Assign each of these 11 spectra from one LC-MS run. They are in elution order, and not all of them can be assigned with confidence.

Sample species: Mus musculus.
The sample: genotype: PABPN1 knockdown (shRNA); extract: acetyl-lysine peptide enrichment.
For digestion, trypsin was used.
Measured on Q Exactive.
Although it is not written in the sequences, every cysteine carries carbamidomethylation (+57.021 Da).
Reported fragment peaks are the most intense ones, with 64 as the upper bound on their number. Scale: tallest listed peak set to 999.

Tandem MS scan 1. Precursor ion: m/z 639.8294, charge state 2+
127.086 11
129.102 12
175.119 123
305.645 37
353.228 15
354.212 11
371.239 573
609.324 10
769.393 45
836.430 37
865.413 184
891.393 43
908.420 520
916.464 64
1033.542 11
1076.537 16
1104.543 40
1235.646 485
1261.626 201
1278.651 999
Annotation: 175.119 [y1 +R] | 371.239 [y3 +PV] | 908.420 [b8] | 1104.543 [b10 +PV] | 353.228 [y3-H2O] | 354.212 [y3-NH3] | 769.393 [y7-NH3] | 916.464 [y8-NH3] | 891.393 [b8-NH3] | 1278.651 [prec]
Matches:
- SSK[Carbamyl]FGSRDPVR 35%

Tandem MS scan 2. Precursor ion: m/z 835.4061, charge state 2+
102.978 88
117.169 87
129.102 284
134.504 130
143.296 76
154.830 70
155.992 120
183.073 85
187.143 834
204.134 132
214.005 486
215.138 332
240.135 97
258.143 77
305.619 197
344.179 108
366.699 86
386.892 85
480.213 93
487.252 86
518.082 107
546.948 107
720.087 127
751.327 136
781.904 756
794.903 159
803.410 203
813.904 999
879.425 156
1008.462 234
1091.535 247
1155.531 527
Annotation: 204.134 [y2 +GK] | 480.213 [y4 +EM[Oxidation]] | 751.327 [y7 +EAA] | 879.425 [y8 +K] | 1008.462 [y9 +E] | 1155.531 [y10 +F] | 215.138 [b2 +TI] | 344.179 [b3 +E] | 129.102 [y1-H2O] | 487.252 [y5-CH4SO] | 1091.535 [y10-CH4SO] | 187.143 [a2]
Matches:
- TIEK[Acetyl]FEKEAAEM[Oxidation]GK via the M+1 peak 99%
Monoisotopic mass: 1667.8076 Da; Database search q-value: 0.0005

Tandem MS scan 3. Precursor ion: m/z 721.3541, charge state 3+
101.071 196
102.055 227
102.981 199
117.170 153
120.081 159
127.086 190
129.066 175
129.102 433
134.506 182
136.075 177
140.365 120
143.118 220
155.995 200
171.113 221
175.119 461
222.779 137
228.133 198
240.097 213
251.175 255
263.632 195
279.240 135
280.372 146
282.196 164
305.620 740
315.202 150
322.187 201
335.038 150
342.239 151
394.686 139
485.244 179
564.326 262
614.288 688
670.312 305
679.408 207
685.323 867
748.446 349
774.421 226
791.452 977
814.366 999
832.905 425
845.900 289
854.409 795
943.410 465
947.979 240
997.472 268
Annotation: 175.119 [y1 +R] | 322.187 [y2 +F] | 485.244 [b4] | 614.288 [b5 +E] | 685.323 [b6 +A] | 814.366 [b7 +E] | 943.410 [b8 +E] | 774.421 [y6-NH3] | 101.071 [imm. Q] | 102.055 [imm. E] | 120.081 [imm. F] | 143.118 [imm. K(ac)]
Matches:
- RQAEEAEEQSNVN[Deamidated]LAK[Acetyl]FR 85%
Monoisotopic mass: 2161.0400 Da; Precursor mass error: +0.2 ppm

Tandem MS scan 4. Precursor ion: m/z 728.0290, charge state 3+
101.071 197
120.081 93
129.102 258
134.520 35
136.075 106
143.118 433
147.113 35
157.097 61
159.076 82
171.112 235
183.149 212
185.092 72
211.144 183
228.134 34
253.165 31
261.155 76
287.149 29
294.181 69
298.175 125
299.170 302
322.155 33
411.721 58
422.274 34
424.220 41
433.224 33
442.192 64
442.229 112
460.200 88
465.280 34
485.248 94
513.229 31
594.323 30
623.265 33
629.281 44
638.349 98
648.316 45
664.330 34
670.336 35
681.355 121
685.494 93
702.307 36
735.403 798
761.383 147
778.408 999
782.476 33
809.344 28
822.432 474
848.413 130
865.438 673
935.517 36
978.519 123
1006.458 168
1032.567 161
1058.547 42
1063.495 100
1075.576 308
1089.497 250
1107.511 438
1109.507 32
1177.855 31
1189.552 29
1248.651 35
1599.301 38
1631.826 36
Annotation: 147.113 [y1 +K] | 294.181 [y2 +F] | 465.280 [y3 +K[Carbamyl]] | 594.323 [y4 +E] | 681.355 [y5 +S] | 778.408 [y6 +P] | 865.438 [y7 +S] | 433.224 [y7++] | 978.519 [y8 +L] | 1075.576 [y9 +P] | 171.112 [b2 +AV] | 299.170 [b3 +Q] | 485.248 [b4 +W] | 648.316 [b5 +Y] | 1006.458 [b8 +KDD] | 1107.511 [b9 +T] | 129.102 [y1-H2O] | 664.330 [y5-NH3] | 761.383 [y6-NH3] | 848.413 [y7-NH3] | 424.220 [y7-H2O++] | 1058.547 [y9-NH3] | 1089.497 [b9-H2O] | 143.118 [a2] | 157.097 [internal SP-CO] | 183.149 [internal PL-CO] | 185.092 [internal SP] | 211.144 [internal PL] | 228.134 [internal VQ] | 298.175 [internal PLS] | 460.200 [internal KDDT] | 101.071 [imm. Q] | 120.081 [imm. F] | 136.075 [imm. Y]
Matches:
- AVQWYKDDTPLSPSEK[Carbamyl]FK 90%
Monoisotopic mass: 2181.0742 Da; Precursor mass error: -4.1 ppm; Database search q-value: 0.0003; From protein: Obscurin (Obscn, A2AAJ9); Location: 2930-2947; Organism: Mus musculus

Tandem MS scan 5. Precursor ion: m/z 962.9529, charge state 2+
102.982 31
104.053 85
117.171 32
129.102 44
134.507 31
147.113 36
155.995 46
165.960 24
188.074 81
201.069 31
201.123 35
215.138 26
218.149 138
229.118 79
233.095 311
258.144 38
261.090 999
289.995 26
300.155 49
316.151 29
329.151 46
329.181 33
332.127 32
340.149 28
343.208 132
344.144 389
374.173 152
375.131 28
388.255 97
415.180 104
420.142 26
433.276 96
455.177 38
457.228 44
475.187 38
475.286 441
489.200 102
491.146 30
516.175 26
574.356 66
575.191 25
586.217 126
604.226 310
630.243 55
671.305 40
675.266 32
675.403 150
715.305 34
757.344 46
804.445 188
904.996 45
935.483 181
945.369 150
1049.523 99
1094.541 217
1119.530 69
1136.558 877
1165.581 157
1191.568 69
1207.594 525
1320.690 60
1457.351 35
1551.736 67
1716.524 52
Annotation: 147.113 [y1 +K] | 218.149 [y2 +A] | 388.255 [y3 +K[Acetyl]] | 475.286 [y4 +S] | 574.356 [y5 +V] | 675.403 [y6 +T] | 804.445 [y7 +E] | 935.483 [y8 +M] | 1049.523 [y9 +N] | 1136.558 [y10 +S] | 1207.594 [y11 +A] | 1320.690 [y12 +L] | 261.090 [b2 +ME] | 374.173 [b3 +I] | 489.200 [b4 +D] | 604.226 [b5 +D] | 129.102 [y1-H2O] | 201.123 [y2-NH3] | 1119.530 [y10-NH3] | 586.217 [b5-H2O] | 233.095 [a2] | 229.118 [internal ID] | 258.144 [internal SK[Acetyl]] | 300.155 [internal DLA] | 329.181 [internal SK[Acetyl]A] | 344.144 [internal IDD] | 375.131 [internal NME] | 415.180 [internal DDLA] | 457.228 [internal IDDL] | 104.053 [imm. M]
Matches:
- MEIDDLASNMETVSK[Acetyl]AK via the M+1 peak 99%
Monoisotopic mass: 1922.8965 Da; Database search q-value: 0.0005; From protein: Myosin-4 (Myh4, Q5SX39); Location: 1230-1246; Organism: Mus musculus

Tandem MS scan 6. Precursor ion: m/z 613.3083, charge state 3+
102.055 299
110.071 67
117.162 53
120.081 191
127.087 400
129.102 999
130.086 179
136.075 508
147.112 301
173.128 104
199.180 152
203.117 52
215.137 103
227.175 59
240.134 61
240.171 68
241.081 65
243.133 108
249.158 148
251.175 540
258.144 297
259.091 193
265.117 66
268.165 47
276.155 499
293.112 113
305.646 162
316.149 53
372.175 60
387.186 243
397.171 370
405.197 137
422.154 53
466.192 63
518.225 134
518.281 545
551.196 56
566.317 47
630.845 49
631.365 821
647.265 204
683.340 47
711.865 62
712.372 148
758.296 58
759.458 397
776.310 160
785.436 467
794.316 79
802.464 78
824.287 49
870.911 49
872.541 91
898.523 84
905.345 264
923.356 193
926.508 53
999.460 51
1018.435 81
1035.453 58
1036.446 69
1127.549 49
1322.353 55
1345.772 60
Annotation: 147.112 [y1 +K] | 276.155 [y2 +E] | 405.197 [y3 +E] | 518.281 [y4 +L] | 631.365 [y5 +L] | 794.316 [b6] | 923.356 [b7 +E] | 1036.446 [b8 +I] | 129.102 [y1-H2O] | 130.086 [y1-NH3] | 258.144 [y2-H2O] | 387.186 [y3-H2O] | 518.225 [b4-H2O] | 647.265 [b5-H2O] | 776.310 [b6-H2O] | 905.345 [b7-H2O] | 1018.435 [b8-H2O] | 102.055 [a1] | 199.180 [internal LL-CO] | 215.137 [internal EI-CO] | 227.175 [internal LL] | 241.081 [internal EE-H2O] | 243.133 [internal EI] | 259.091 [internal EE] | 265.117 [internal YE-CO] | 293.112 [internal YE] | 372.175 [internal EEI] | 422.154 [internal YEE] | 551.196 [internal YEEE] | 136.075 [imm. Y]
Matches:
- EDKYEEEIK[Acetyl]LLEEK via the M+1 peak 99%
Monoisotopic mass: 1835.9040 Da; From protein: Tropomyosin beta chain (Tpm2, P58774); Location: 218-231; Organism: Mus musculus

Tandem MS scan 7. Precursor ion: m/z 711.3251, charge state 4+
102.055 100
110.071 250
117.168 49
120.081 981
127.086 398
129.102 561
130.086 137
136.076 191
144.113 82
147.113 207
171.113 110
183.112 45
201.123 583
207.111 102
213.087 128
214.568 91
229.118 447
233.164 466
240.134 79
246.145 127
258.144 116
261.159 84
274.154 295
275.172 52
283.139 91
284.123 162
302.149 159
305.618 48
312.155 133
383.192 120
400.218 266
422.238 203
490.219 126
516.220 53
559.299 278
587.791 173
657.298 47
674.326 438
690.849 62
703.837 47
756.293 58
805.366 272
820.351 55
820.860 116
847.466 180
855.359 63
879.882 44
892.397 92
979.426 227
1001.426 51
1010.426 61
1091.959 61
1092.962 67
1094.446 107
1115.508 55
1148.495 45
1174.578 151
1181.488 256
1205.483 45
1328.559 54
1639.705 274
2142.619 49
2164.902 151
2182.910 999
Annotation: 147.113 [y1 +K] | 275.172 [y2 +Q] | 422.238 [y3 +F] | 559.299 [y4 +H] | 674.326 [y5 +D] | 805.366 [y6 +M] | 892.397 [y7 +S] | 979.426 [y8 +S] | 490.219 [y8++] | 1094.446 [y9 +D] | 1181.488 [y10 +S] | 1328.559 [y11 +F] | 1639.705 [y14 +PDV] | 820.351 [y14++] | 1010.426 [y17++ +ENH] | 2182.910 [y18 +Y] | 1091.959 [y18++] | 1148.495 [y19++ +I] | 229.118 [b2 +VE] | 129.102 [y1-H2O] | 130.086 [y1-NH3] | 258.144 [y2-NH3] | 657.298 [y5-NH3] | 879.882 [y15-H2O++] | 1001.426 [y17-H2O++] | 2164.902 [y18-H2O] | 201.123 [a2] | 213.087 [internal PD] | 233.164 [internal FI-CO] | 261.159 [internal FI] | 312.155 [internal PDV] | 102.055 [imm. E] | 110.071 [imm. H] | 120.081 [imm. F] | 136.076 [imm. Y]
Matches:
- VEK[Acetyl]FIYENHPDVFSDSSMDHFQK via the M+1 peak 99%
Monoisotopic mass: 2840.2752 Da; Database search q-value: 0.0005; From protein: Myozenin-1 (Myoz1, Q9JK37); Location: 67-89; Organism: Mus musculus

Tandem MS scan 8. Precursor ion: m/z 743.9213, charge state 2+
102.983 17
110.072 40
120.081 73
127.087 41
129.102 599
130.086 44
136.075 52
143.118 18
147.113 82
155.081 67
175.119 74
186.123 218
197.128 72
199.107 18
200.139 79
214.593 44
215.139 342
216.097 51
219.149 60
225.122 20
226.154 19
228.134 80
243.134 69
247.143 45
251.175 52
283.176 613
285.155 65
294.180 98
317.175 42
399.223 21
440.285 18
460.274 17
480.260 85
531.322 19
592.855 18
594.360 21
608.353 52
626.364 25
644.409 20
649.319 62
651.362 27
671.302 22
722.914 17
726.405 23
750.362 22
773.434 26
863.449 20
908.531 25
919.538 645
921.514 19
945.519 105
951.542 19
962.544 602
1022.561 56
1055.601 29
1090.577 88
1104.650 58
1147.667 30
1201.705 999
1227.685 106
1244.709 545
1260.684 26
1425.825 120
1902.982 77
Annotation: 147.113 [y1 +K] | 294.180 [y2 +F] | 480.260 [y3 +W] | 608.353 [y4 +K] | 919.538 [y7 +PTI] | 460.274 [y7++] | 243.134 [b2 +EL] | 129.102 [y1-H2O] | 130.086 [y1-NH3] | 225.122 [b2-H2O] | 215.139 [a2] | 440.285 [internal PTIK] | 626.364 [internal PTIKW] | 773.434 [internal PTIKWF] | 120.081 [imm. F] | 143.118 [imm. K(ac)]
Matches:
- ELPGK[Acetyl]PTIKWFK via the M+1 peak 98%
Monoisotopic mass: 1484.8391 Da; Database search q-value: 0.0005; From protein: Myosin-binding protein C, fast-type (Mybpc2, Q5XKE0); Location: 75-86; Organism: Mus musculus

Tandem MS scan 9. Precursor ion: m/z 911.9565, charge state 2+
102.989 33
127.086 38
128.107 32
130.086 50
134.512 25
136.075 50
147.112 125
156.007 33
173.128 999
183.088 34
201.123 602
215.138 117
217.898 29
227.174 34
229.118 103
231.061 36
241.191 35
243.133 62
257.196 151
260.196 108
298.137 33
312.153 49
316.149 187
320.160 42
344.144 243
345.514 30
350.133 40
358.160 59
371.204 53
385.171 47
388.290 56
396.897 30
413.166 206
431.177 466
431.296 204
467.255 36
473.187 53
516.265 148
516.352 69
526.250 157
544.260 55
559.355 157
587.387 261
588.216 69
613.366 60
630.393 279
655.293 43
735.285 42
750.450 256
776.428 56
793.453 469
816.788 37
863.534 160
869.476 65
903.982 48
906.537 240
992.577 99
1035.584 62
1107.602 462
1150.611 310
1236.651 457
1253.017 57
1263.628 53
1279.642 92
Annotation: 147.112 [y1 +K] | 260.196 [y2 +L] | 431.296 [y3 +K[Carbamyl]] | 559.355 [y4 +Q] | 630.393 [y5 +A] | 793.453 [y6 +Y] | 906.537 [y7 +L] | 1035.584 [y8 +E] | 1150.611 [y9 +D] | 1279.642 [y10 +E] | 201.123 [b2 +SI] | 316.149 [b3 +D] | 431.177 [b4 +D] | 544.260 [b5 +L] | 130.086 [y1-NH3] | 613.366 [y5-NH3] | 776.428 [y6-NH3] | 298.137 [b3-H2O] | 413.166 [b4-H2O] | 526.250 [b5-H2O] | 655.293 [b6-H2O] | 173.128 [a2] | 516.265 [a5] | 215.138 [internal LE-CO] | 229.118 [internal ID] | 231.061 [internal DD] | 243.133 [internal LE] | 344.144 [internal IDD] | 358.160 [internal DLE] | 371.204 [internal AQK[Carbamyl]] | 473.187 [internal DDLE] | 136.075 [imm. Y]
Matches:
- SIDDLEDELYAQK[Carbamyl]LK 90%
Monoisotopic mass: 1821.8996 Da; Precursor mass error: -0.6 ppm; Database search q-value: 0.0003; From protein: Tropomyosin alpha-1 chain (Tpm1, P58771); Location: 252-266; Organism: Mus musculus

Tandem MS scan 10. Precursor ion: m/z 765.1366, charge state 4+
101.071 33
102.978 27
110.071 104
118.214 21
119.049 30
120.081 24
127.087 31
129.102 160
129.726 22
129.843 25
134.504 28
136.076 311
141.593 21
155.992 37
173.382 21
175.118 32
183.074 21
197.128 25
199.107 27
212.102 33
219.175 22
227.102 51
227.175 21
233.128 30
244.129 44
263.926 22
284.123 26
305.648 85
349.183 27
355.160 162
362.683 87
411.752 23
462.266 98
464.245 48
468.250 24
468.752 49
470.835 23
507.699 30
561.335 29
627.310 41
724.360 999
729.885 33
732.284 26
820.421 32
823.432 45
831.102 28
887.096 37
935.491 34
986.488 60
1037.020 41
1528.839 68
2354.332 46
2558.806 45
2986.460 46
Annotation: 175.118 [y1 +R] | 464.245 [y4 +STT] | 627.310 [y5 +Y] | 724.360 [y6 +P] | 362.683 [y6++] | 823.432 [y7 +V] | 986.488 [y8 +Y] | 305.648 [y5-NH3++] | 197.128 [internal VP] | 199.107 [internal TP] | 227.102 [internal PE] | 355.160 [internal PEQ] | 101.071 [imm. Q] | 110.071 [imm. H] | 120.081 [imm. F] | 136.076 [imm. Y]
Matches:
- KFIWTNHK[Acetyl]FNVSATPEQYVPYSTTR via the M+1 peak 60%
- K[Acetyl]FIWTNHKFNVSATPEQYVPYSTTR via the M+1 peak 15%
- KFIWTNHK[Acetyl]FN[Deamidated]VSATPEQYVPYSTTR 5%
- KFIWTN[Deamidated]HK[Acetyl]FNVSATPEQYVPYSTTR 5%
From protein: NADH dehydrogenase [ubiquinone] 1 alpha subcomplex subunit 12 (Ndufa12, Q7TMF3); Location: 107-131; Organism: Mus musculus

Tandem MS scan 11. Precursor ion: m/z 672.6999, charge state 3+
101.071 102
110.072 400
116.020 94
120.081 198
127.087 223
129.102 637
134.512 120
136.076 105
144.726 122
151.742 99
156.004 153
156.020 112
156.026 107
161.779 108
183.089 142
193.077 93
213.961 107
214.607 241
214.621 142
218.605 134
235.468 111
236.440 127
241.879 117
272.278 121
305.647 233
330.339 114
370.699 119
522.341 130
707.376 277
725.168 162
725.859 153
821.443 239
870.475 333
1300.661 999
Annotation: 707.376 [b5] | 1300.661 [b11] | 870.475 [b15++] | 127.087 [b2-NH3++] | 101.071 [imm. Q] | 110.072 [imm. H]
Matches:
- LRNWHHGLSAQILNVK[Acetyl]S via the M+1 peak 35%